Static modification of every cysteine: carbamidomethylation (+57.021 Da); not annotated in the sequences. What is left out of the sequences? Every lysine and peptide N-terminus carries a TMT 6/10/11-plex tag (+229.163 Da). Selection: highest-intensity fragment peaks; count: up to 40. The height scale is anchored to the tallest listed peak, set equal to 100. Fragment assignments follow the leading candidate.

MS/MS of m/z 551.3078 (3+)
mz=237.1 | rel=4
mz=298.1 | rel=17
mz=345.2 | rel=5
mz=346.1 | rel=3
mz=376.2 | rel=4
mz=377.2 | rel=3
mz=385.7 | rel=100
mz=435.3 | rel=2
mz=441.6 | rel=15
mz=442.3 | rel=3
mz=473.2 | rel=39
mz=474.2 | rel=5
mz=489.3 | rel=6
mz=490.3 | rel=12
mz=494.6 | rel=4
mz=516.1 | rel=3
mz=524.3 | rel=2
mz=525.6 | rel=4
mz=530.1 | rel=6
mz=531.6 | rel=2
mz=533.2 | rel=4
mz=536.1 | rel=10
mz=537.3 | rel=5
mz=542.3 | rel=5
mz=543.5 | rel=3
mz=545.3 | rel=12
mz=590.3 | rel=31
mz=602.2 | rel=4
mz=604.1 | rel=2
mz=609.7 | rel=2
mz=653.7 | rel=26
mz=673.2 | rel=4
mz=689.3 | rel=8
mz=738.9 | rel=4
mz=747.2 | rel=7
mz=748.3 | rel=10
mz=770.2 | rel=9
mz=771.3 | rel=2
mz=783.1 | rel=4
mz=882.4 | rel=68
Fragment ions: 376.2 (y1 +K) | 673.2 (y4 +AEP) | 770.2 (y5 +P) | 385.7 (y5(2+)) | 435.3 (y6(2+) +V) | 882.4 (b6) | 441.6 (b6(2+)) | 490.3 (b7(2+) +P) | 473.2 (y2 or b3) | 590.3 (y8(2+) or b9(2+)) | 545.3 (precursor-18(3+)) | 771.3 (y5 isotope)
Match: AGN[Deamidated]FYVPAEPK [80%]; another sequence or form [20%]

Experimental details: Sample organism: Mus musculus. The digestion used trypsin. Fragmentation mode: CID. MS2 resolution: low (0.5 m/z tolerance).